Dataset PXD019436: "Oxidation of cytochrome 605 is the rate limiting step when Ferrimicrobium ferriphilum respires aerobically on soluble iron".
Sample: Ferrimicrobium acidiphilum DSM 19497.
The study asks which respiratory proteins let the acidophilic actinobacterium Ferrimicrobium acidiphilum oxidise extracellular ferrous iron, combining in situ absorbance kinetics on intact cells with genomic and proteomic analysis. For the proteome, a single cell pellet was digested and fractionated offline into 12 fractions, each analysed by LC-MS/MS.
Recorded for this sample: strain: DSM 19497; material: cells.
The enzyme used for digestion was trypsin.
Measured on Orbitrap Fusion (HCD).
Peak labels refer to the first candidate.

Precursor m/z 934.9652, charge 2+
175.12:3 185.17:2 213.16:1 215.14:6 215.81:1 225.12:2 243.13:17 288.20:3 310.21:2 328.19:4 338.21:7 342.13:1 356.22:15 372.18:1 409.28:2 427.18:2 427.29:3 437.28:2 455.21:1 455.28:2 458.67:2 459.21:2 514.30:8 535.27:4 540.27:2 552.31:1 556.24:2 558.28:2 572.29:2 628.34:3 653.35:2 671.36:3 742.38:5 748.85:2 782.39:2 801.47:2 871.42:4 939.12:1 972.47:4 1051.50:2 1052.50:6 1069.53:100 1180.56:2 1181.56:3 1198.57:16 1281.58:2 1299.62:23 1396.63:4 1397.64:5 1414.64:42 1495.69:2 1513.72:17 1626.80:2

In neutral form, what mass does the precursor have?
Result 1867.916 Da; calc: (m/z − 1.00728) × 2.

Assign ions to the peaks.
y1 +R	175.12
y2 +I	288.20
y4 +PE	514.30
y5 +N	628.34
y6 +N	742.38
y7 +E	871.42
y8 +T	972.47
y9 +P	1069.53
y9²⁺	535.27
y10 +E	1198.57
y11 +T	1299.62
y12 +D	1414.64
y13 +V	1513.72
y14 +L	1626.80
b2 +EL	243.13
b3 +L	356.22
b4 +V	455.28
b6 +DT	671.36
y9-H2O	1051.50
y9-NH3	1052.50
y10-H2O	1180.56
y10-NH3	1181.56
y12-H2O	1396.63
y12-NH3	1397.64
y13-H2O	1495.69
y13-NH3²⁺	748.85
b2-H2O	225.12
b3-H2O	338.21
b4-H2O	437.28
b5-H2O	552.31
b6-H2O	653.35
b7-H2O	782.39
a2	215.14
a4	427.29
internal-LV-CO	185.17
internal-LV	213.16
internal-LVD	328.19
internal-PTENN	556.24

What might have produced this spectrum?
ELLVDTEPTENNPEIR, probability 0.99